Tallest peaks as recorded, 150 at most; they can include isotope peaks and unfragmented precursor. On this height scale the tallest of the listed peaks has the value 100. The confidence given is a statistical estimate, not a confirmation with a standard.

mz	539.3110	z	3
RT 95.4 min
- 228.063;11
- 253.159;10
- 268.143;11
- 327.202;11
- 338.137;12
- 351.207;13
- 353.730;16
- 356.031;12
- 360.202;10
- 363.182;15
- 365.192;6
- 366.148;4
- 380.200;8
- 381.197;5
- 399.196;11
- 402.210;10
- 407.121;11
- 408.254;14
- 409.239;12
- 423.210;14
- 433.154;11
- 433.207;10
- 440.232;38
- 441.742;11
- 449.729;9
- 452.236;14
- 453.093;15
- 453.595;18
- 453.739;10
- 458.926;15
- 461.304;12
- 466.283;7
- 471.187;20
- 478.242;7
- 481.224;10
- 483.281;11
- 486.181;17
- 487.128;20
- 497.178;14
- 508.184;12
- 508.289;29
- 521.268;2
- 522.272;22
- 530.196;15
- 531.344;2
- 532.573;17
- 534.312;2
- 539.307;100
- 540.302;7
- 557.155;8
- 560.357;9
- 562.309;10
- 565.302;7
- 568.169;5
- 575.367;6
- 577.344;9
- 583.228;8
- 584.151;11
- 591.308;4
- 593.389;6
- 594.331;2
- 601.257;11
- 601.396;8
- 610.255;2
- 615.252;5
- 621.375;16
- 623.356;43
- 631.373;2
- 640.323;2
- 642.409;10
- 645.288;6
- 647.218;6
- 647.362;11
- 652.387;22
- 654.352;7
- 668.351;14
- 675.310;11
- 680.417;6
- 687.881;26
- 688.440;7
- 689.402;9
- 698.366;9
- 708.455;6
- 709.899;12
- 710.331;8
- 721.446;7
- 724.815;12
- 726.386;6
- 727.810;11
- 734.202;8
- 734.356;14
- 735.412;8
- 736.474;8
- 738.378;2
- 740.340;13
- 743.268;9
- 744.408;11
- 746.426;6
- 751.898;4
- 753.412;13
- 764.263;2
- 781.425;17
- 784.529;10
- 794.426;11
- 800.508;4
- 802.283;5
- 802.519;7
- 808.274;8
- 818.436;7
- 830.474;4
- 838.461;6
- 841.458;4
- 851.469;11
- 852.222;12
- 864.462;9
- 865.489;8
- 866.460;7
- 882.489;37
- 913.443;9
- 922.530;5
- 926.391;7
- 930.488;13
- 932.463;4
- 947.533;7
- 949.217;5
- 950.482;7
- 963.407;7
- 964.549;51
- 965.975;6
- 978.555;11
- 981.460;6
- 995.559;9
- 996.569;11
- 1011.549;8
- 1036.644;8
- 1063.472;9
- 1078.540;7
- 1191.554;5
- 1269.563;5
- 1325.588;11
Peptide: KLEHLITELVHQR [confident]
Formula: C72H122N22O20
Calculated mass: 1614.9206 Da
Precursor mass error: -5.8 ppm
Bonds covered: 9 of 12
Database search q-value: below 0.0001
From protein: Cytoplasmic dynein 1 heavy chain 1 (DYNC1H1, Q14204)
Taxon: Homo sapiens
Measured neutral mass: 1614.911 Da
Peak labels:
ion	m/z
int. VHQ	365.192
y3-NH3	423.210
y3	440.232
y7++	441.742
b4	508.289
y4-NH3	522.272
b5	621.375
y10++	623.356
y5	652.387
y11++	687.881
y12-H2O++	735.412
y12++	744.408
y6	781.425
y7-H2O	864.462
y7	882.489
b8-NH3	947.533
b8	964.549
y8-NH3	978.555
y8	995.559

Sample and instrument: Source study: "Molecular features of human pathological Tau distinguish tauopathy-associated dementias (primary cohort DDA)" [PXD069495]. Sample source (organism): Homo sapiens. Recorded for this sample: material: cerebral cortex; clinical group: chronic traumatic encephalopathy; extract: sarkosyl-insoluble fraction. The enzyme used for digestion was trypsin. Acquisition was done on timsTOF Pro.